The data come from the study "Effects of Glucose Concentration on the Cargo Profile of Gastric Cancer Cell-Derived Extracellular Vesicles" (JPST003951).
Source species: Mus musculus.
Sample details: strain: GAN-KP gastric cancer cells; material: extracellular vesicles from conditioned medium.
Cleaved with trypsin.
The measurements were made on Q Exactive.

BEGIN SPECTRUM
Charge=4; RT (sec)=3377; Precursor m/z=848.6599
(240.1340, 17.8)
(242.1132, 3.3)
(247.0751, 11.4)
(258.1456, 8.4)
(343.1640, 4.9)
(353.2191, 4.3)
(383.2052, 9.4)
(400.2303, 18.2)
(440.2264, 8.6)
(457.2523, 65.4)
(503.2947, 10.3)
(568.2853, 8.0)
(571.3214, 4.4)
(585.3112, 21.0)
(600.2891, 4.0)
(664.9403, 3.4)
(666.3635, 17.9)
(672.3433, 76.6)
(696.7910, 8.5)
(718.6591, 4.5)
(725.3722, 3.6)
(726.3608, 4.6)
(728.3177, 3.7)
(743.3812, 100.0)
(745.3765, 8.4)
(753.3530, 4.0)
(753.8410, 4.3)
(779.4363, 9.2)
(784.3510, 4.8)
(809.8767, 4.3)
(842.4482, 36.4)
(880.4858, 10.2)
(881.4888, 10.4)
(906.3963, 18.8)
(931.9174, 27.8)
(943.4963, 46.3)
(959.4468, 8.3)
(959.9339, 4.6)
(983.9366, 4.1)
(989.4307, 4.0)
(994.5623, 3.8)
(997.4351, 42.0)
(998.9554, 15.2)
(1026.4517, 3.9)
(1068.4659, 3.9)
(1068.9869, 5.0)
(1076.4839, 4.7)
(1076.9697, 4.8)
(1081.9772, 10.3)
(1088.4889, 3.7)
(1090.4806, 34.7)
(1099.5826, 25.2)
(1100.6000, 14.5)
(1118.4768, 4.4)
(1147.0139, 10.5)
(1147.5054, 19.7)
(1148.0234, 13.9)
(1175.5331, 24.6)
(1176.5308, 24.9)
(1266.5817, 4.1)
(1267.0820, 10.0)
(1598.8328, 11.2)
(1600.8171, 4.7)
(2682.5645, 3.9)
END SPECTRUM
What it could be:
1. MDISEKSDPDHHIIEDMWLGVTVASQGPAGR, probability 99%
Mods: none | Molecular formula: C145H227N41O49S2 | Matched intensity: 70% | Backbone bonds with an ion: 17 of 30 | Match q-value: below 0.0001 | Protein: Integrin alpha-3 (Itga3, Q62470) | Location: 106-136 | Taxon: Mus musculus | Stretches of unproven order: M1-D2, I3-D8, P9-D10, E15-D16, P28-R31
Peaks accounted for:
240.1340  internal EK-H2O
247.0751  b2
258.1456  internal EK
383.2052  y4-NH3
400.2303  y4
440.2264  y5-NH3
457.2523  y5
568.2853  y6-NH3
585.3112  y6
600.2891  internal PDHHI
672.3433  y7
696.7910  b12(2+)
725.3722  y8-H2O
726.3608  y8-NH3
743.3812  y8
809.8767  b14(2+)
842.4482  y9
906.3963  b8
931.9174  b16(2+)
943.4963  y10
997.4351  b17(2+)
1090.4806  b18(2+)
1099.5826  y12
1118.4768  b10
1147.0139  b19(2+)
1175.5331  b20(2+)
1266.5817  b22-H2O(2+)
1267.0820  b22-NH3(2+)